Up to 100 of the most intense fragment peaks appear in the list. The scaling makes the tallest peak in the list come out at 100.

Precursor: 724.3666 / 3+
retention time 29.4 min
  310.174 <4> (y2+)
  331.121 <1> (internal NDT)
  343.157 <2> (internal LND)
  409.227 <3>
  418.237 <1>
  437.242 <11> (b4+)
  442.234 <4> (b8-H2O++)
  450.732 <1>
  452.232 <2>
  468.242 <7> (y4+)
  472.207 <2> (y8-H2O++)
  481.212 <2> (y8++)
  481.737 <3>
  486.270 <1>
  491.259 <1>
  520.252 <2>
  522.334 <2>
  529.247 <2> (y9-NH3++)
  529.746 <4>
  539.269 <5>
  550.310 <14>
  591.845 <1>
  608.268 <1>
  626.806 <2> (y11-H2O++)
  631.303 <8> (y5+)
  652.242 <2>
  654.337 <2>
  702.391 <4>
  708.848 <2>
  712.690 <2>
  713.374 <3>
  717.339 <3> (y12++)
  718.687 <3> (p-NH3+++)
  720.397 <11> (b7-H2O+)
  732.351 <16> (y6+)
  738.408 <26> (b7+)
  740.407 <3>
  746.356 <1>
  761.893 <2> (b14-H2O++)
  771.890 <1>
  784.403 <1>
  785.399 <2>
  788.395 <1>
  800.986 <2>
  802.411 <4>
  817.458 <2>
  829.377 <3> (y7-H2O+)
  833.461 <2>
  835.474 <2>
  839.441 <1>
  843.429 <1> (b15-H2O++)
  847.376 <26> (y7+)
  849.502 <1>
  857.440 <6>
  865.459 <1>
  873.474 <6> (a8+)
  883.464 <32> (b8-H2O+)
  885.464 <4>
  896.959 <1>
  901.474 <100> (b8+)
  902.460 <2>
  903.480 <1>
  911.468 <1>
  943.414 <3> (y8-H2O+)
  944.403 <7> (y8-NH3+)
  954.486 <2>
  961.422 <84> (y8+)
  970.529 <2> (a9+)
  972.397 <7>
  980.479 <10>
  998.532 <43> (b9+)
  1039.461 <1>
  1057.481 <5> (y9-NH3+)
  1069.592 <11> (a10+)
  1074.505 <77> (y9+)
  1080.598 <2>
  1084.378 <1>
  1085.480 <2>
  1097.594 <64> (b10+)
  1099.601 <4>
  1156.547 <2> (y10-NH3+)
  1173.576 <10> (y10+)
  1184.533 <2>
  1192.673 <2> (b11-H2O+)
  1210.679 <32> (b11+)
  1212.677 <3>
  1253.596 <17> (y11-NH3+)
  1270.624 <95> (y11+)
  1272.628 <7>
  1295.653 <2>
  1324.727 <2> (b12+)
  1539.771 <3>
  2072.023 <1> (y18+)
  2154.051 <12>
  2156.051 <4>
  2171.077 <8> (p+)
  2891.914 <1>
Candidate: VLSHLSTYPVLNDTYSAYK
Estimated confidence: 0.99
Modified residues: none; Elemental formula: C100H151N23O31; Theoretical neutral mass: 2170.0946 Da; Precursor mass error: -7.7 ppm; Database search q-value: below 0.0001; Species: Periconia digitata; Observed mass: 2170.078 Da; Order not fixed by the main ion series: L2-H4, L5-T7, S16-A17, Y18-K19

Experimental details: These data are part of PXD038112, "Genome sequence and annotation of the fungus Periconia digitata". Organism of origin: Periconia digitata. Experimental condition: strain: Y3 (CNCM I-4278); material: mycelium. Protein cleavage by trypsin. The data come from timsTOF Pro.